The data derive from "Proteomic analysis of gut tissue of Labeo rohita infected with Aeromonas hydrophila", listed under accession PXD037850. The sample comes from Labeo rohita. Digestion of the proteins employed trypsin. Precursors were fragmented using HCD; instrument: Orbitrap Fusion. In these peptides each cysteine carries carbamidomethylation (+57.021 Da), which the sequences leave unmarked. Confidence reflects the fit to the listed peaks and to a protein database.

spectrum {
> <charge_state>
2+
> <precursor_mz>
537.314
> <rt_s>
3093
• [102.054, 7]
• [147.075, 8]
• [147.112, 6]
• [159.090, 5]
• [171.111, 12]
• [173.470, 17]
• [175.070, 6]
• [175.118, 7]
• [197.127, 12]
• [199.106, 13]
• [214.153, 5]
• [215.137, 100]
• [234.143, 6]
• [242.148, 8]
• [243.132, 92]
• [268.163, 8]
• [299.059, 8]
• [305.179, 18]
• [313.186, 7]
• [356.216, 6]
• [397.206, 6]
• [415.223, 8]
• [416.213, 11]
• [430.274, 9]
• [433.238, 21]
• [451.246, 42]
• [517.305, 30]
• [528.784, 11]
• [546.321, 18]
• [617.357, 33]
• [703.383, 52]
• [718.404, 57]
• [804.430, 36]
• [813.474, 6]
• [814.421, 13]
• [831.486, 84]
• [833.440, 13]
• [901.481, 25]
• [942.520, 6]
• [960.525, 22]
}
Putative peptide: LELTAIQASK (99%)
Modifications: none
Molecular formula: C47H84N12O16
Intensity explained: 61%
Cleavages seen: 9 of 9
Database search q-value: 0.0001
Protein's organism: Labeo rohita
Precursor neutral mass: 1072.613 Da
Fragment assignments: 102.054: immonium E; 147.112: y1; 214.153: int IQ-CO; 215.137: a2; 234.143: y2; 242.148: int IQ; 243.132: b2; 305.179: y3; 313.186: int AIQ; 356.216: b3; 415.223: y4-H2O; 416.213: y4-NH3; 433.238: y4; 546.321: y5; 617.357: y6; 718.404: y7; 813.474: y8-H2O; 831.486: y8; 942.520: y9-H2O; 960.525: y9